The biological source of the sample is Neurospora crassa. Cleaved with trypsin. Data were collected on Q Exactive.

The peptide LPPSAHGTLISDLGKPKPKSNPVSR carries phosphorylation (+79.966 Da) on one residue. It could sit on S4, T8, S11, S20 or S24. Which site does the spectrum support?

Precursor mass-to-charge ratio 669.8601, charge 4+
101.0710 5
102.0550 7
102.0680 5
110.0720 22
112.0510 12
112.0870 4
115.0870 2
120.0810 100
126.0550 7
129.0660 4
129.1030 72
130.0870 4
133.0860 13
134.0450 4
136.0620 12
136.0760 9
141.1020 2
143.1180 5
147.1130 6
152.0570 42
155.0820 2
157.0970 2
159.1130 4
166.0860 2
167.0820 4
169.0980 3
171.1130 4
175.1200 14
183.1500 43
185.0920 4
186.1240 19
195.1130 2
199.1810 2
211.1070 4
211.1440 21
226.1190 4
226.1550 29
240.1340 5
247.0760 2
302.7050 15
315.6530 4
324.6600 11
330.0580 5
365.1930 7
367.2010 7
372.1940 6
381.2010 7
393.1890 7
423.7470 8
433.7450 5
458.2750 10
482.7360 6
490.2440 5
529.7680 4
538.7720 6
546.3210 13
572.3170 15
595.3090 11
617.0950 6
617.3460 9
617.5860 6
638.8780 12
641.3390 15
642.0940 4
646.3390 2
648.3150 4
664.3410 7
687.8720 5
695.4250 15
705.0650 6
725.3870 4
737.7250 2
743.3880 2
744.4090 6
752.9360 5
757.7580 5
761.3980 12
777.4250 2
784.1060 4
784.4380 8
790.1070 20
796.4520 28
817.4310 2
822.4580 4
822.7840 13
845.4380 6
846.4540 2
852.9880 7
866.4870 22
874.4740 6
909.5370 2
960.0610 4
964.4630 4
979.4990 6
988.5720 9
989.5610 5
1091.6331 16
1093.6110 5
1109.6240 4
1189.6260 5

S20 bears the modification, and the peptide is LPPSAHGTLISDLGKPKPKS[Phospho]NPVSR. The signal assigned to y4 at 458.2750 and y5 at 572.3170 is compatible with S20 and not with S24. S20 accounts for y8++ at 482.7360, b12++ at 595.3090 and b15++ at 744.4090, which S11 cannot do. The evidence from b8++ at 381.2010, b12++ at 595.3090 and b9 at 874.4740 fits S20 and not T8.

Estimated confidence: 99%
Ions assigned: {"110.0720": "H immonium", "112.0870": "R-NH3 immonium", "175.1200": "y1", "183.1500": "a2", "211.1440": "b2", "372.1940": "b8-H2O++", "381.2010": "b8++", "393.1890": "internal PSAH", "433.7450": "y8-H3PO4++", "458.2750": "y4", "482.7360": "y8++", "490.2440": "internal PPSAH", "546.3210": "y10-H3PO4++", "572.3170": "y5", "595.3090": "b12++", "638.8780": "y12-H3PO4++", "641.3390": "y6-H3PO4", "687.8720": "y12++", "695.4250": "y13-H3PO4++", "737.7250": "y20+++", "743.3880": "b8-H2O", "744.4090": "b15++", "752.9360": "y14-H3PO4++", "761.3980": "b8", "784.4380": "b16-NH3++", "796.4520": "y15-H3PO4++", "845.4380": "y15++", "852.9880": "y16-H3PO4++", "866.4870": "y8-H3PO4", "874.4740": "b9", "909.5370": "y17-H3PO4++", "960.0610": "y18-H3PO4++", "964.4630": "y8", "988.5720": "y19-H3PO4++", "1091.6331": "y10-H3PO4", "1109.6240": "b22-H3PO4++", "1189.6260": "b12"}